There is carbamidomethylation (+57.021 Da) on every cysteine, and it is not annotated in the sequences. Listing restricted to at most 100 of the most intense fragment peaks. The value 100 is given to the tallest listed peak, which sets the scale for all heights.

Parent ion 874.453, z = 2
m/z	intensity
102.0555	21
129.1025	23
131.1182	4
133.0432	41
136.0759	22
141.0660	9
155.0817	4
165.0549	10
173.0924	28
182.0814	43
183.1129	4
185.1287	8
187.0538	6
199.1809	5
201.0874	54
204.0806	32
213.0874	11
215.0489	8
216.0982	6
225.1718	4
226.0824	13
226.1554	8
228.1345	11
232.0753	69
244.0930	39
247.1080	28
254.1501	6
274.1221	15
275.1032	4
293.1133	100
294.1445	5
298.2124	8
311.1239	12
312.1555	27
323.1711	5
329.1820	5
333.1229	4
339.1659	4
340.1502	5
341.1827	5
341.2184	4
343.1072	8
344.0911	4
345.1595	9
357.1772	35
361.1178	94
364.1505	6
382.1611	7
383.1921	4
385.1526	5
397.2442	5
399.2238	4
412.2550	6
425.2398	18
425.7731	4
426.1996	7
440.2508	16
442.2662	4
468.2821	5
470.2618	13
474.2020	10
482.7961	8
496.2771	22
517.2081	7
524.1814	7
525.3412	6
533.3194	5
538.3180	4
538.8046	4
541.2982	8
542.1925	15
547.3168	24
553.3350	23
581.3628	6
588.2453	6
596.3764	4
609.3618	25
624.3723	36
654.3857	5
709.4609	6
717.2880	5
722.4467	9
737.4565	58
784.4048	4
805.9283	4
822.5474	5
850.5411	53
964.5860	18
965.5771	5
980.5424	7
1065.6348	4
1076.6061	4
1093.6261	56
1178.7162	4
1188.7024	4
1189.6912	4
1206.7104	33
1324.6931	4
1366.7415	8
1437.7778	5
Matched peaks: 182.0814 is y1 +Y, 311.1239 is y2 +E, 382.1611 is y3 +A, 542.1925 is y4 +C, 226.1554 is b2 +KP, 341.1827 is b3 +D, 440.2508 is b4 +V, 553.3350 is b5 +L, 624.3723 is b6 +A, 737.4565 is b7 +L, 850.5411 is b8 +I, 425.7731 is b8++, 964.5860 is b9 +N, 482.7961 is b9++, 1093.6261 is b10 +E, 547.3168 is b10++, 1206.7104 is b11 +I, 1366.7415 is b12 +C, 1437.7778 is b13 +A, 293.1133 is y2-H2O, 364.1505 is y3-H2O, 524.1814 is y4-H2O, 323.1711 is b3-H2O, 1076.6061 is b10-NH3, 538.8046 is b10-NH3++, 1188.7024 is b11-H2O, 1189.6912 is b11-NH3, 412.2550 is a4, 525.3412 is a5, 596.3764 is a6, 709.4609 is a7, 822.5474 is a8, 1065.6348 is a10, 1178.7162 is a11, 298.2124 is LAL internal, 312.1555 is PDV internal, 339.1659 is INE-H2O internal, 341.2184 is LIN internal, 343.1072 is CAE-H2O internal, 345.1595 is ICA internal, 357.1772 is INE internal, 361.1178 is CAE internal, 399.2238 is DVLA internal, 425.2398 is PDVL internal, 470.2618 is LINE internal, 474.2020 is EICA internal, 496.2771 is PDVLA internal, 517.2081 is NEIC internal, 609.3618 is PDVLAL internal, 102.0555 is immonium E, 133.0432 is immonium C(cam), 136.0759 is immonium Y
Putative IDs: {"KPDVLALINEICAEY": "99%"}
Molecular formula: C78H126N18O25S
Calculated monoisotopic mass: 1746.8862 Da
Intensity explained: 65%
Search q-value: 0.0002
Residues whose order the peaks leave open: K1-P2

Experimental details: The sample under study is from Macrostomum lignano. Sample conditions: strain: DV1; material: tail tissue; extract: deglycosylated. The protein sample was treated with Lys-N for digestion. Instrument used: Q Exactive. Fragmentation used: HCD.